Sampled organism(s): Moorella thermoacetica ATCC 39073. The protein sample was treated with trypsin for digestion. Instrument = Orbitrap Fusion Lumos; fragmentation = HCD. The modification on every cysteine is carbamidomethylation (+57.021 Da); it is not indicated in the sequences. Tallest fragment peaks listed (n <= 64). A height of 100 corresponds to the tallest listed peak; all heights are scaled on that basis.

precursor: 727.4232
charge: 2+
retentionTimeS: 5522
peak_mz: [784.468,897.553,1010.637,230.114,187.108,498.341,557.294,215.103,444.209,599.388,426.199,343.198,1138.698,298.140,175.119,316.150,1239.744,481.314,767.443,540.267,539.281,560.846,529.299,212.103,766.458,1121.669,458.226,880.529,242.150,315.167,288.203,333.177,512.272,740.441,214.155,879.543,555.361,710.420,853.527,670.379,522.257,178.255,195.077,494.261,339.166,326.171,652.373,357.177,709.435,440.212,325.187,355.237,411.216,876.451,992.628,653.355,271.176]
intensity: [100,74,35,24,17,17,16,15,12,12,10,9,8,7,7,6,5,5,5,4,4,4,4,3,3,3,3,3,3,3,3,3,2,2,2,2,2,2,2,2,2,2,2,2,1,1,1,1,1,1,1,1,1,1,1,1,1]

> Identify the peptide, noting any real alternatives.
1) DVTQLIGQTPILR | high

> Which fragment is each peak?
175.119 (y1) | 288.203 (y2) | 498.341 (y4) | 599.388 (y5) | 784.468 (y7) | 897.553 (y8) | 1010.637 (y9) | 1138.698 (y10) | 1239.744 (y11) | 215.103 (b2) | 316.150 (b3) | 444.209 (b4) | 557.294 (b5) | 670.379 (b6) | 271.176 (y2-NH3) | 481.314 (y4-NH3) | 709.435 (y6-H2O) | 710.420 (y6-NH3) | 766.458 (y7-H2O) | 767.443 (y7-NH3) | 879.543 (y8-H2O) | 880.529 (y8-NH3) | 992.628 (y9-H2O) | 1121.669 (y10-NH3) | 560.846 (y10-H2O²⁺) | 298.140 (b3-H2O) | 426.199 (b4-H2O) | 539.281 (b5-H2O) | 540.267 (b5-NH3) | 652.373 (b6-H2O) | 653.355 (b6-NH3) | 187.108 (a2) | 529.299 (a5) | 212.103 (TQ-H2O internal) | 214.155 (QL-CO internal) | 230.114 (TQ internal) | 242.150 (QL internal) | 325.187 (TQL-H2O internal) | 343.198 (TQL internal) | 355.237 (QLI internal)

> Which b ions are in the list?
b2, b3, b4, b5 and b6.